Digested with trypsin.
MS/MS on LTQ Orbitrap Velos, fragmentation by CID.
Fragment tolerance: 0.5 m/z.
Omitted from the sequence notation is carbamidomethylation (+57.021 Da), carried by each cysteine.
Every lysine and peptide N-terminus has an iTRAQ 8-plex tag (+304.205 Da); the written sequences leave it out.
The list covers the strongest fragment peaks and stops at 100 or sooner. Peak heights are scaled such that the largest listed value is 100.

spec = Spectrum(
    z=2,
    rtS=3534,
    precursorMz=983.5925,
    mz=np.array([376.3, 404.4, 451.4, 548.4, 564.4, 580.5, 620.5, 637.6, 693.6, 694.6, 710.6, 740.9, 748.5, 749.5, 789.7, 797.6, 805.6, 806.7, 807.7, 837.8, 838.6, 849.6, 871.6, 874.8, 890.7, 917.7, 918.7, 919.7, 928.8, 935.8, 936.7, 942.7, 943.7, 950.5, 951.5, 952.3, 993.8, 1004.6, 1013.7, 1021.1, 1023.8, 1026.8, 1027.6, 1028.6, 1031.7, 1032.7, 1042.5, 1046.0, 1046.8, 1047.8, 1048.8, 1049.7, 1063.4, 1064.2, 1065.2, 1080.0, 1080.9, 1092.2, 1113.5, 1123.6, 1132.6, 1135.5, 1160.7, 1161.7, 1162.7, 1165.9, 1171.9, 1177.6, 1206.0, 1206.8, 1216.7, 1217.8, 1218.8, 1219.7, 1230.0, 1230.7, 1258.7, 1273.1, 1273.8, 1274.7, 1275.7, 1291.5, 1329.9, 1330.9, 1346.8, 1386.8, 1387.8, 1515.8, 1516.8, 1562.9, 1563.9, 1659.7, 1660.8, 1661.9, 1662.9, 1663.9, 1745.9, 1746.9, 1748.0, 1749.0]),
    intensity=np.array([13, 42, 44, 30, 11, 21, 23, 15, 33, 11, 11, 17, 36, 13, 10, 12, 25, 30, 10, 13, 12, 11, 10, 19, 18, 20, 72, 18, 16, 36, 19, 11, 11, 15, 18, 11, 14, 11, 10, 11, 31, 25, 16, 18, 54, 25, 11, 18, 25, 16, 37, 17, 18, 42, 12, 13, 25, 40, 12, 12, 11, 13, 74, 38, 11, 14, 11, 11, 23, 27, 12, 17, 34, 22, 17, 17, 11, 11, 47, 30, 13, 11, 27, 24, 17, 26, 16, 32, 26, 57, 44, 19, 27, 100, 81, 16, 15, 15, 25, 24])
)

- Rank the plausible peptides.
    VSEQGLIEILEK: 90%

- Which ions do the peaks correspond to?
  376.3 is a1, 404.4 is b1, 451.4 is y1, 580.5 is y2, 620.5 is b3, 693.6 is y3, 694.6 is y3 isotope, 748.5 is b4, 749.5 is b4 isotope, 805.6 is b5, 806.7 is y4, 807.7 is y4 isotope, 917.7 is y5-H2O, 918.7 is b6, 919.7 is b6 isotope, 935.8 is y5, 936.7 is y5 isotope, 1013.7 is b7-H2O, 1031.7 is b7, 1032.7 is b7 isotope, 1048.8 is y6, 1049.7 is y6 isotope, 1160.7 is b8, 1218.8 is y8, 1219.7 is y8 isotope, 1273.8 is b9, 1274.7 is b9 isotope, 1329.9 is y9-NH3, 1330.9 is y9-NH3 isotope, 1346.8 is y9, 1386.8 is b10, 1387.8 is b10 isotope, 1515.8 is b11, 1516.8 is b11 isotope, 1562.9 is y11, 1563.9 is y11 isotope

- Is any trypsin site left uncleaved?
  No missed cleavages.

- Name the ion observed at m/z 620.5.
  mz=620.5; ion=b3; description=the first 3 residues (VSE), charge 1+